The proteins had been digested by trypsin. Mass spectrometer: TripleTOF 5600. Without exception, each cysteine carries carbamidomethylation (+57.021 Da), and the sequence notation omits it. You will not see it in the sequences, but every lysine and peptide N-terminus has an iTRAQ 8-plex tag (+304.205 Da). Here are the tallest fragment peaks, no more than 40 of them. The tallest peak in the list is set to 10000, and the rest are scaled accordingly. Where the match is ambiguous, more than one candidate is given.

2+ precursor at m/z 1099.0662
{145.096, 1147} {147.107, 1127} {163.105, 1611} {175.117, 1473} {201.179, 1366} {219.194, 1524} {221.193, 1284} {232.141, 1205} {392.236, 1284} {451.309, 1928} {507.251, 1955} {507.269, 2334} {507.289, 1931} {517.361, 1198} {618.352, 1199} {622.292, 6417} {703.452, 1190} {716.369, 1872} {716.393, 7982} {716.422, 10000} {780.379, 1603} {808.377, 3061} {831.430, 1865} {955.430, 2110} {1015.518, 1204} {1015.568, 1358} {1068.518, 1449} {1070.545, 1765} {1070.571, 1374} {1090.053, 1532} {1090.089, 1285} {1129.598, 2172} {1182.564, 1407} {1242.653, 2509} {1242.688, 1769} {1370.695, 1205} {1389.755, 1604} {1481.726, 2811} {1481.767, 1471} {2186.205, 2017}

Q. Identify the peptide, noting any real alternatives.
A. SDDWFLNALN[Deamidated]GSGLLNR (confidence 98%)

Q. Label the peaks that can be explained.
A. y_1 175.117; b_2 507.269; b_3 622.292; y_7 716.393; a_4 780.379; b_4 808.377; y_8 831.430; b_5 955.430; y_10 1015.568; b_6 1068.518; prec-H2O++ 1090.053; y_11 1129.598; b_7 1182.564; y_12 1242.688; y_13 1389.755; b_10 1481.726

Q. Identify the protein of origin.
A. PB1 domain-containing protein (Ahy_B09g099902, A0A444XW58), residues 190 to 206 (shared; other genes: 1).

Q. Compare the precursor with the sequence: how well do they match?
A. The calculated m/z comes out at 1099.0632, for an error of +2.8 ppm.